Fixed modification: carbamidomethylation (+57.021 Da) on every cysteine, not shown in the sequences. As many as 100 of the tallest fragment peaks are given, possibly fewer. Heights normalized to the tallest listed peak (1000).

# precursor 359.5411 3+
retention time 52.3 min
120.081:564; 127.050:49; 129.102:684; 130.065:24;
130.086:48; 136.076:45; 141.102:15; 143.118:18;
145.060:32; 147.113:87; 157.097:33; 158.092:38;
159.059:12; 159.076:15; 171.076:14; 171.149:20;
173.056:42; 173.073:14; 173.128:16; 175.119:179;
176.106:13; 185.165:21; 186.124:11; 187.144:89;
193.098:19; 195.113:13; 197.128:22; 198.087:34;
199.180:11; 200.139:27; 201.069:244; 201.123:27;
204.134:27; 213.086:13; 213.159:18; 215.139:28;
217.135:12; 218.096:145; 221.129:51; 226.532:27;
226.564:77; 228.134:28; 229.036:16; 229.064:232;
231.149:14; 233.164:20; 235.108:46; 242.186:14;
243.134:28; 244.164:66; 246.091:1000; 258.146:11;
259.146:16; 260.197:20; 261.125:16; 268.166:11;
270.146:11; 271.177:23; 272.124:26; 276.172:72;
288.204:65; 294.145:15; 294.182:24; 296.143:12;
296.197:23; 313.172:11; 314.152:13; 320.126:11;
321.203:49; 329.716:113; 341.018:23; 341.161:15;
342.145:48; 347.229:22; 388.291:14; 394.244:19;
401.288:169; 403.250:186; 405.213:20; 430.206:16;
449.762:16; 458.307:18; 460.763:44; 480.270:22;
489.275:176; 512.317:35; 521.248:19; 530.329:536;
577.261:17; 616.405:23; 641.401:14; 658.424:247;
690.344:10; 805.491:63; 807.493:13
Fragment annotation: y1 = 175.119, y2 = 288.204, y3 = 401.288, y4 = 530.329, y5 = 658.424, y5 2+ = 329.716, y6 = 805.491, y6 2+ = 403.250, y7 2+ = 460.763, y8 2+ = 489.275, b2 = 157.097, b3 = 272.124, y1-NH3 = 158.092, y2-NH3 = 271.177, y4-H2O = 512.317, y5-NH3 = 641.401, y5-NH3 2+ = 321.203, y6-H2O 2+ = 394.244, y8-H2O 2+ = 480.270, a2 = 129.102, internal GD-CO = 145.060, internal GD = 173.056, internal EL-CO = 215.139, internal EL = 243.134, internal KE = 258.146, internal FK = 276.172, internal GDF = 320.126, internal FKE = 405.213, imm(F) = 120.081
ID: VGDFKELLR [99%]
Modified residues: none
Formula: C49H81N13O14
Bond coverage: 8 of 8
Source protein: Uncharacterized protein (Ferpe_0443, H9UAP0)
Protein positions: 468-476
Precursor neutral mass: 1075.601 Da
Residues whose order the peaks leave open: none

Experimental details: The sample originates from Fervidobacterium pennivorans DSM 9078. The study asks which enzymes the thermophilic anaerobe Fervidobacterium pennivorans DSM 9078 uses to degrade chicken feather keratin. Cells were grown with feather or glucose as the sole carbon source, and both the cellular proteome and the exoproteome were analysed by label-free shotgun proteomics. Protease: trypsin. The mass spectrometer used for acquisition was Orbitrap Exploris 480.